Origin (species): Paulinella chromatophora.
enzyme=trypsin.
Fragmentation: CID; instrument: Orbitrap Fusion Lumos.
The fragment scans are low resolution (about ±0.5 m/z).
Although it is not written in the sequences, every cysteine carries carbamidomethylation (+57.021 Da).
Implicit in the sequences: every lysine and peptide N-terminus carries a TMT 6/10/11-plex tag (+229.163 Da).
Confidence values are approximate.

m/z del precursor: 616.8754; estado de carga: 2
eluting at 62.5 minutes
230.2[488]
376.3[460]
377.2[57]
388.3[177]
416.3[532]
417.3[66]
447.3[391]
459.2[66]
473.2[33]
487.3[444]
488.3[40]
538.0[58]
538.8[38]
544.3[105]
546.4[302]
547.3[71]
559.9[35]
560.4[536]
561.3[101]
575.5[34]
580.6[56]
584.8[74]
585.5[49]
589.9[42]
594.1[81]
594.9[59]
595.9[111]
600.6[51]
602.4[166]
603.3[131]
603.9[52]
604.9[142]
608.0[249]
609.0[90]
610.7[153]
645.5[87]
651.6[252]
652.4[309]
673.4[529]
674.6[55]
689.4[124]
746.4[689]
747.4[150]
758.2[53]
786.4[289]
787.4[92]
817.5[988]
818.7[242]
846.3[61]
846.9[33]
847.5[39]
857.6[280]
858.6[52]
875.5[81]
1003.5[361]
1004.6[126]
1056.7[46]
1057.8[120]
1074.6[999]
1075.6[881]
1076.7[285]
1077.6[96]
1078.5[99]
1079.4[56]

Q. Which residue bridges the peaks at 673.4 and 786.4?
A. Gap 113.0: leucine or isoleucine (L/I), residue mass 113.1.

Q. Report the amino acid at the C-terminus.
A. That is lysine (K).

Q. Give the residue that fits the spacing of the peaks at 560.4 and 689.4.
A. The residue matching the gap of 129.0 is glutamate (E), residue mass 129.0.

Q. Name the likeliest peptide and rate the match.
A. WAGELAK
P(correct): 99%

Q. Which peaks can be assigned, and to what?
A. 376.3 -> y1; 377.2 -> y1 M+1; 388.3 -> a1; 416.3 -> b1; 417.3 -> b1 M+1; 447.3 -> y2; 459.2 -> a2; 487.3 -> b2; 488.3 -> b2 M+1; 544.3 -> b3; 560.4 -> y3; 561.3 -> y3 M+1; 608.0 -> precursor-H2O++; 673.4 -> b4; 674.6 -> b4 M+1; 689.4 -> y4; 746.4 -> y5; 747.4 -> y5 M+1; 786.4 -> b5; 787.4 -> b5 M+1; 817.5 -> y6; 818.7 -> y6 M+1; 857.6 -> b6; 858.6 -> b6 M+1

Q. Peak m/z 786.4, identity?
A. At m/z 786.4 the ion is b5, which denotes the first 5 residues (WAGEL), charge 1+.

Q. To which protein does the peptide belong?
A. Putative RNA-binding protein (RRM domain) (PCC_0312, B1X484), residues 122 to 128 (other genes whose proteins hold it: 2).

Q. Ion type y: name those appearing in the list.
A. y1, y2, y3, y4, y5 and y6.

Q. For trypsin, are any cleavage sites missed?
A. None were missed.